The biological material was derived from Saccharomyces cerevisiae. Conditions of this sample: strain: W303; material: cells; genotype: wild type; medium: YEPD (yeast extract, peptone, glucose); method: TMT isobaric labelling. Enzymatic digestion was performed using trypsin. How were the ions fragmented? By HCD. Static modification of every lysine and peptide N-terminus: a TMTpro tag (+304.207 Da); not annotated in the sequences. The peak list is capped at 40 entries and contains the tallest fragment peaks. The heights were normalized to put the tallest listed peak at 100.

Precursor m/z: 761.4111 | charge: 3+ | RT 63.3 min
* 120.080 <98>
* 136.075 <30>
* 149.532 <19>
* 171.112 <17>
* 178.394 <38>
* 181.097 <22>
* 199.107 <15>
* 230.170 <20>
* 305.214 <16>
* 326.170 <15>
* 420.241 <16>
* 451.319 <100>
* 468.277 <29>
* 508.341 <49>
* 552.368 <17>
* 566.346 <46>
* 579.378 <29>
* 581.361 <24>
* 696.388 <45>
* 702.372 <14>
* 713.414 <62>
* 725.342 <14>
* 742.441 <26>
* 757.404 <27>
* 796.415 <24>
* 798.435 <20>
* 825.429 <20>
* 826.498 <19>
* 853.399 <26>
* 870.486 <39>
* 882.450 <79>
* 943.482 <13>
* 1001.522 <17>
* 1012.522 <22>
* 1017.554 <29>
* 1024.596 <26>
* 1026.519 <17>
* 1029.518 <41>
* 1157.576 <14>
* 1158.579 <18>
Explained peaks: 451.319 (y1 +K), 566.346 (y2 +D), 713.414 (y3 +F), 826.498 (y4 +L), 1024.596 (y6 +PT), 468.277 (b1 +Y), 581.361 (b2 +I), 696.388 (b3 +D), 825.429 (b4 +E), 882.450 (b5 +G), 1029.518 (b6 +F), 1157.576 (b7 +Q), 1001.522 (a6), 171.112 (int TP-CO), 181.097 (int TP-H2O), 199.107 (int TP), 120.080 (imm. F), 136.075 (imm. Y), 305.214 (whole tag), 1158.579 (b7 isotope)
Candidate peptides:
- YIDEGFQTPTLFDK, 0.99
Formula: C94[13C]14H162N18[15N]4O31; Intensity explained: 61%; Protein match: U3 small nucleolar RNA-associated protein 22 (UTP22, P53254); Position in protein: 457-470; Protein's organism: Saccharomyces cerevisiae; Neutral mass: 2281.211 Da